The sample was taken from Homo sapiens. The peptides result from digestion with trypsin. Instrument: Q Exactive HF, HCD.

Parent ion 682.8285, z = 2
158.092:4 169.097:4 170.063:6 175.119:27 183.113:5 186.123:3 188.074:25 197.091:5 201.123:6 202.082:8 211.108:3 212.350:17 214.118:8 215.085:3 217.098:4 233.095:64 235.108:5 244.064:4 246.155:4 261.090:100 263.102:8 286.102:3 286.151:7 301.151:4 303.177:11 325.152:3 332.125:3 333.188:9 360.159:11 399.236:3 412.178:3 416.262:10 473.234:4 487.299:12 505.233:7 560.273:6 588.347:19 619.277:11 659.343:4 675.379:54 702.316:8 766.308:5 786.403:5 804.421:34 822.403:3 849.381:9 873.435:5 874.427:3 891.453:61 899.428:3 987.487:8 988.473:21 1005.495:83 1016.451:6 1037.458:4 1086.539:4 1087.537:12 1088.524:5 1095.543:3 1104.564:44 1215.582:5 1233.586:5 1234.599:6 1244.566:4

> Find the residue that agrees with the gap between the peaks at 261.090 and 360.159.
The difference is 99.069, which corresponds to valine (V), residue mass 99.068.

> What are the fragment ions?
175.119: y1
303.177: y2
416.262: y3
487.299: y4
588.347: y5
675.379: y6
804.421: y7
891.453: y8
1005.495: y9
1104.564: y10
261.090: b2
360.159: b3
158.092: y1-NH3
286.151: y2-NH3
399.236: y3-NH3
786.403: y7-H2O
873.435: y8-H2O
874.427: y8-NH3
987.487: y9-H2O
988.473: y9-NH3
1087.537: y10-NH3
233.095: a2
186.123: VN-CO internal
202.082: NS internal
214.118: VN internal
301.151: VNS internal

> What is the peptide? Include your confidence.
* MEVNSESTALQR (99%)